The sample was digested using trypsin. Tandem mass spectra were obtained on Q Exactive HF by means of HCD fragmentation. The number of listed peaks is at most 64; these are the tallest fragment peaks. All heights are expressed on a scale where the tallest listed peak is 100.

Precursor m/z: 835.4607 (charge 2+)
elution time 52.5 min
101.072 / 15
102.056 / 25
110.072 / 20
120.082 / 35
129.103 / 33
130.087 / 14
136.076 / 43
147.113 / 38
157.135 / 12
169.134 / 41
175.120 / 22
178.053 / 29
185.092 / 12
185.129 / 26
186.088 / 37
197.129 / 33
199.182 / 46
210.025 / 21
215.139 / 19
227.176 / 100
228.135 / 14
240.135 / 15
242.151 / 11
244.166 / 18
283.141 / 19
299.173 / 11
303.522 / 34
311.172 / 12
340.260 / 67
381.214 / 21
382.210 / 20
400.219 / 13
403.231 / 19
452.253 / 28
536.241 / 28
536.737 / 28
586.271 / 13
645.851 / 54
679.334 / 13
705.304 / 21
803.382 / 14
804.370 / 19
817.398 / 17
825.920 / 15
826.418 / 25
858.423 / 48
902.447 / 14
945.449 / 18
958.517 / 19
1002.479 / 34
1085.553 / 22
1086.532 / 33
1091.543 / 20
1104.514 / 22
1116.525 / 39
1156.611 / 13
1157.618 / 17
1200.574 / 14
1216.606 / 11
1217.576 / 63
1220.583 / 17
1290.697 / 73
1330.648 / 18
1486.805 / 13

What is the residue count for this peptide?
The peptide has 15 residues.

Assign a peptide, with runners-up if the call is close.
LLLLTNGSPDLQEEK [firm]

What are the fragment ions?
147.113 -> y(1)+, 858.423 -> y(7)+, 945.449 -> y(8)+, 1002.479 -> y(9)+, 1116.525 -> y(10)+, 1217.576 -> y(11)+, 1330.648 -> y(12)+, 227.176 -> b(2)+, 340.260 -> b(3)+, 129.103 -> y(1)-H2O+, 130.087 -> y(1)-NH3+, 199.182 -> a(2)+, 101.072 -> imm(Q), 102.056 -> imm(E)

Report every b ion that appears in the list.
b2 and b3.

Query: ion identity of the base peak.
Peak m/z 227.176 -> b(2)+: the first 2 residues (LL), charge 1+.

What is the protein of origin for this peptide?
Phosphoserine phosphatase (KB449_11670, A0ABT6TIE5, Cohnella hashimotonis), residues 151 to 165.

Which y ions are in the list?
y1, y7, y8, y9, y10, y11 and y12.